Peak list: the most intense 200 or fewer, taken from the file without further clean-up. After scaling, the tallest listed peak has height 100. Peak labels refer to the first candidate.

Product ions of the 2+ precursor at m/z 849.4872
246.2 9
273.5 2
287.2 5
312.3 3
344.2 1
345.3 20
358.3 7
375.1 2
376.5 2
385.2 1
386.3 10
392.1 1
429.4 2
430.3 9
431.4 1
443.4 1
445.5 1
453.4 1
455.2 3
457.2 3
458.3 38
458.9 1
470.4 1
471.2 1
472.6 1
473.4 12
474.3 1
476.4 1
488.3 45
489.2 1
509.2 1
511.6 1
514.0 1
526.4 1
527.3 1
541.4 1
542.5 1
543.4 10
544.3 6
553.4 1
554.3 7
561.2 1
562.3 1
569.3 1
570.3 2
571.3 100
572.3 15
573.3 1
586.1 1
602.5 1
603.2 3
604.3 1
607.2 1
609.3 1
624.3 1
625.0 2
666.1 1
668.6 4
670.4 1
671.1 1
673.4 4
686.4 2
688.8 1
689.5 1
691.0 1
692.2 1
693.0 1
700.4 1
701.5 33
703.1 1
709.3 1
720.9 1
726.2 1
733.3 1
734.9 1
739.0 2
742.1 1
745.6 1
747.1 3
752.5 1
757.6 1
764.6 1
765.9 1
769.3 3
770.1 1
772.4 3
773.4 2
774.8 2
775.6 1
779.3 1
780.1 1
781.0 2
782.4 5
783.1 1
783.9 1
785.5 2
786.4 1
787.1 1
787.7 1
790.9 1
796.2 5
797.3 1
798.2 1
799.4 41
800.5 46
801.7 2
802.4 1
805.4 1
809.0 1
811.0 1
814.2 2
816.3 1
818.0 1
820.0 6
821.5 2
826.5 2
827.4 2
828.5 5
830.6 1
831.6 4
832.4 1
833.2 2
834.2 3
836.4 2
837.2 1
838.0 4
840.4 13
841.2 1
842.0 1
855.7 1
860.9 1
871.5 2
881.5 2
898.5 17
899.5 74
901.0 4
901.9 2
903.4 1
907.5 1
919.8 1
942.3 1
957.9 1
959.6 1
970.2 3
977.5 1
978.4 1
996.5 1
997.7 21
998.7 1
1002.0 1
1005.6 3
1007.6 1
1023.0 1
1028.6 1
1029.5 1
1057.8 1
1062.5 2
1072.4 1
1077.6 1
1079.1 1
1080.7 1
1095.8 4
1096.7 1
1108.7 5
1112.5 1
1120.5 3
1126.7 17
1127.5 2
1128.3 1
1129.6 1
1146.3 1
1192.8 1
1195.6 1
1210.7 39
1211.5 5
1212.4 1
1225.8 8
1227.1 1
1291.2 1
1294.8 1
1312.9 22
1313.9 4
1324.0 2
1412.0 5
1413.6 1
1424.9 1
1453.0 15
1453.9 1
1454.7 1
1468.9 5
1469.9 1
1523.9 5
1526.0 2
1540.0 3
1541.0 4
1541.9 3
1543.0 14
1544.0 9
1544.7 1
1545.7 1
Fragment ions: 899.5 (b7) | 800.5 (b6) | 488.3 (y4) | 799.4 (y7) | 1210.7 (b10) | 701.5 (b5) | 1312.9 (y12) | 997.7 (y9) | 1126.7 (y10) | 898.5 (y8) | 1453.0 (b12) | 840.4 (prec-18^2) | 473.4 (b3) | 386.3 (b2) | 246.2 (y2) | 1225.8 (y11) | 554.3 (b4-18) | 287.2 (b1) | 1108.7 (y10-18) | 1523.9 (b13) | 1313.9 (y12 13C) | 673.4 (a5) | 1095.8 (b9) | 772.4 (a6) | 455.2 (b3-18) | 603.2 (y5) | 1127.5 (y10 13C) | 801.7 (b6 13C) | 489.2 (y4 13C) | 998.7 (y9 13C) | 1453.9 (b12 13C) | 474.3 (b3 13C) | 1096.7 (b9 13C) | 604.3 (y5 13C)
Match: [+229.1629]-GVSVEVVPVDLEAR
Estimated confidence: very strong
Modified residues: a TMT 6/10/11-plex tag on the N-terminus
Chemical formula: C72[13C]4H129N18[15N]O24
Calculated mass: 1696.9562 Da
Precursor error: +2.1 ppm
Share of listed intensity explained: 51%
Bond coverage: 11 of 13
Protein: methionine--tRNA ligase (PAPYR_783, A0ABQ8UUG6)
Residues: 809-822
Species: Paratrimastix pyriformis
Neutral mass: 1696.960 Da

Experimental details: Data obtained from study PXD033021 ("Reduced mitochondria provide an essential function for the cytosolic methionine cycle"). Species sampled: Paratrimastix pyriformis. Sample conditions: material: cells; tmt channels: differential centrifugation subcellular fractions (LOPIT). The digestion used trypsin. The spectra come from Orbitrap Fusion, and fragmentation was by CID. MS2 resolution: low (0.5 m/z tolerance).